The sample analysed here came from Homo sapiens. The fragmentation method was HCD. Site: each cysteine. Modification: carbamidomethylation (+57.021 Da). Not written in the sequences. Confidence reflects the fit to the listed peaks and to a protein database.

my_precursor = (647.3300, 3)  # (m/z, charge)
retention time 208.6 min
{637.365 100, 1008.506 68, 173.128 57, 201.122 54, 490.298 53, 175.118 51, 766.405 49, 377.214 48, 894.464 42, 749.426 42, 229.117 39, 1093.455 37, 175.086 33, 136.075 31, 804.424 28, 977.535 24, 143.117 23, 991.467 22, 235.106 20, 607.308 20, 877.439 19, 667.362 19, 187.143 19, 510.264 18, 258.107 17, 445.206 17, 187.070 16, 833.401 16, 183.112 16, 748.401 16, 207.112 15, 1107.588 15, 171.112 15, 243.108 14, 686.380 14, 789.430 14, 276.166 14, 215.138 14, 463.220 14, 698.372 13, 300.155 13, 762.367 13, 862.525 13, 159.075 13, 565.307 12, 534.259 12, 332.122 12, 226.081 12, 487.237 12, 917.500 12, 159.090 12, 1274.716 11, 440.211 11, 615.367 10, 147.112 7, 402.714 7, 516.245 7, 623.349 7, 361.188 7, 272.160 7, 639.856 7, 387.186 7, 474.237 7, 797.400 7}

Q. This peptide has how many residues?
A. Number of residues: 17.

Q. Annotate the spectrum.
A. {"175.118": "y1 +R", "276.166": "y2 +T", "377.214": "y3 +T", "490.298": "y4 +L", "637.365": "y5 +F", "766.405": "y6 +E", "894.464": "y7 +Q", "1008.506": "y8 +N", "1107.588": "y9 +V", "229.117": "b2 +LD", "463.220": "b4 +FS", "762.367": "b7 +LAD", "833.401": "b8 +A", "748.401": "y6-18", "877.439": "y7-17", "445.206": "b4-18", "201.122": "a2", "143.117": "AV-28 internal", "159.075": "AD-28 internal", "171.112": "AV internal", "187.070": "AD internal", "187.143": "LT-28 internal", "207.112": "FS-28 internal", "215.138": "LT internal", "235.106": "FS internal", "243.108": "NQ internal", "258.107": "QE internal", "272.160": "SLA internal", "300.155": "LAD internal", "387.186": "SLAD internal"}

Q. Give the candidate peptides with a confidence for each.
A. LDFSLADAVNQEFLTTR - 0.98

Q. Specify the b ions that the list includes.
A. b2, b4, b7 and b8.